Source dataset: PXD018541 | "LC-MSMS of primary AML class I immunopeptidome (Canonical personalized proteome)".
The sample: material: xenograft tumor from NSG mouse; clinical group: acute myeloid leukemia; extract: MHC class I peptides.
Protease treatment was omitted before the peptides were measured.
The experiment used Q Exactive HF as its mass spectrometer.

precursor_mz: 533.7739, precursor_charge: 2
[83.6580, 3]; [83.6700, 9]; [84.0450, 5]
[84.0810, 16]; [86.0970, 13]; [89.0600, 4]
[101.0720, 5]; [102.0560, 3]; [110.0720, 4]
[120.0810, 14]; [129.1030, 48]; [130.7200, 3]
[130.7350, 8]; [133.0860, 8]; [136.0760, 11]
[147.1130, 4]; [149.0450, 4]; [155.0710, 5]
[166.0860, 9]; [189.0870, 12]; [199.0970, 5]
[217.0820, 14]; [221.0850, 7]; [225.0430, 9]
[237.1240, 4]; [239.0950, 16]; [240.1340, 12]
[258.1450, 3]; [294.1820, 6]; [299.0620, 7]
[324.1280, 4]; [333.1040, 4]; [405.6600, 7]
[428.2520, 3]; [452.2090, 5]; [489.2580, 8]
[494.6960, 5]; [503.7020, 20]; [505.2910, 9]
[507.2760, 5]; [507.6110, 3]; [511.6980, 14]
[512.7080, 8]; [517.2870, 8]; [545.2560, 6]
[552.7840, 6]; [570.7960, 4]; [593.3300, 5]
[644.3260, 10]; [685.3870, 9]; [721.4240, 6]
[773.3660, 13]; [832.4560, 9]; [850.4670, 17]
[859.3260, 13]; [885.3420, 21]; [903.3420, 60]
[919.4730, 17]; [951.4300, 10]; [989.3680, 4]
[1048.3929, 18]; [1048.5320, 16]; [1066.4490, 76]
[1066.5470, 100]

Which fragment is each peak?
166.0860,y1 +F
294.1820,y2 +K
593.3300,y5 +AVE
721.4240,y6 +K
850.4670,y7 +E
217.0820,b2 +SE
545.2560,b5 +EKA
644.3260,b6 +V
773.3660,b7 +E
832.4560,y7-H2O
189.0870,a2
1066.5470,precursor
84.0450,E-H2O immonium
84.0810,K-NH3 immonium
102.0560,E immonium
120.0810,F immonium

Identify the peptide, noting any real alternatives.
SEEKAVEKF
Est. probability: 0.99
Other possibilities: none found

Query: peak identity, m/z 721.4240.
You are looking at y6 at m/z 721.4240, which corresponds to the last 6 residues (KAVEKF), charge 1+.

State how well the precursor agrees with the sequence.
Using the theoretical m/z of 533.7744, one obtains an error of -0.9 ppm.

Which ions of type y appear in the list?
y1, y2, y5, y6 and y7.